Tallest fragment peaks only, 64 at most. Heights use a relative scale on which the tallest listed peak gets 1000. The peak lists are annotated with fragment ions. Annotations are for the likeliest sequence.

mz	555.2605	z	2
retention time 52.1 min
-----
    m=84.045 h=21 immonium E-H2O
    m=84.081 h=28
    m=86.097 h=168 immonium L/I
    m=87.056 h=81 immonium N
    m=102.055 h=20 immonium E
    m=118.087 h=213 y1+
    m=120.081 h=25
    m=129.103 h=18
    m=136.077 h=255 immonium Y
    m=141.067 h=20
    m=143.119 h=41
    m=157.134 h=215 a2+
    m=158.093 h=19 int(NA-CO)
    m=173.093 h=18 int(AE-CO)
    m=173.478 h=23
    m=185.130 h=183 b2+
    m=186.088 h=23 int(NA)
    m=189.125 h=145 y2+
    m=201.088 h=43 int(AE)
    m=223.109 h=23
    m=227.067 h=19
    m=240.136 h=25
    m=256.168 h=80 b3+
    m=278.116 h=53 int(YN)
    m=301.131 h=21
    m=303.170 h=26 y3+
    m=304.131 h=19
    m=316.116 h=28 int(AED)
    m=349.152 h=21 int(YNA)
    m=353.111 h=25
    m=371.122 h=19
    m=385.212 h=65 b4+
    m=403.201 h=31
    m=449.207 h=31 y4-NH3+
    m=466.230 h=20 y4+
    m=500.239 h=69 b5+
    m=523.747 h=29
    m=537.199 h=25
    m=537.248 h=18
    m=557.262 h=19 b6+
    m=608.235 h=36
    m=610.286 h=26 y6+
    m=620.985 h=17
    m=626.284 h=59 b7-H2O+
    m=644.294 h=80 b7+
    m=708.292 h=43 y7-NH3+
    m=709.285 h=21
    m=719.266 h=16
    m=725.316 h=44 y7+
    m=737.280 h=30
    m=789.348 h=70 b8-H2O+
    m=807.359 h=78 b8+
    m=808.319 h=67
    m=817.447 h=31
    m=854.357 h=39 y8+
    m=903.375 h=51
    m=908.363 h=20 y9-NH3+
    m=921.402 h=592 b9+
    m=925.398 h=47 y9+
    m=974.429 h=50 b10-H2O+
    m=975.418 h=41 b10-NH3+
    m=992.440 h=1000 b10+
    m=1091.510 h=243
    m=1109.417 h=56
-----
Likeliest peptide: ALAEDGSYNAV
Posterior probability: 99%
Next best: none in contention
Molecular formula: C47H72N12O19; Calculated monoisotopic mass: 1108.5037 Da; Precursor mass error: +2.5 ppm; Intensity explained: 80%; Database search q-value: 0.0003; Source protein: Splicing factor, suppressor of white-apricot homolog (SFSWAP, Q12872); Precursor neutral mass: 1108.506 Da

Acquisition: The sample derives from Homo sapiens. Sample details: run type: fraction series; strain: SK-N-MC expressing HLA-A*02:01; material: cells; health: Ewing sarcoma; treatment: untreated; extract: HLA class I peptides (bb7.2 immunoprecipitation); fraction: 3. The spectra come from peptides that were not subjected to protease digestion. MS used: Orbitrap Fusion.